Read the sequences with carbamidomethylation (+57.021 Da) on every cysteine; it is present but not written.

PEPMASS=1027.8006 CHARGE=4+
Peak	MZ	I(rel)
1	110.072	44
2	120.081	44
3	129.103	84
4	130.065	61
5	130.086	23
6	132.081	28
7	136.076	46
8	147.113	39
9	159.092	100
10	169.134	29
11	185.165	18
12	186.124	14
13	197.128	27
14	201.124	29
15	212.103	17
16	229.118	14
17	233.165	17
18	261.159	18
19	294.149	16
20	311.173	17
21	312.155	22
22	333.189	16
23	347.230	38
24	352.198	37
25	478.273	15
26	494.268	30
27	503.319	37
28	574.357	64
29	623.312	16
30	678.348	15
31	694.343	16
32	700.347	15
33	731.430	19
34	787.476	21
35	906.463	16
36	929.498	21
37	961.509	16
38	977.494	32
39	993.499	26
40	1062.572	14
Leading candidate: EVHKQVVESAYEVIKLKGYTSWAIGLSVADLAESIM[+15.9949]K
Confidence: tentative
Neutral mass: 4107.173 Da
Peak identities: 110.072 -> immonium H; 129.103 -> y1-H2O; 130.086 -> y1-NH3; 136.076 -> immonium Y; 147.113 -> y1; 159.092 -> immonium W; 186.124 -> internal KG; 201.124 -> a2; 229.118 -> b2; 294.149 -> y2; 312.155 -> y5++; 352.198 -> b6-H2O++; 494.268 -> b4; 623.312 -> y5; 694.343 -> y6; 700.347 -> b12++; 929.498 -> y9-CH4SO; 993.499 -> y9

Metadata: Organism of origin: Homo sapiens. Proteolysis was carried out with trypsin. The method of fragmentation was HCD.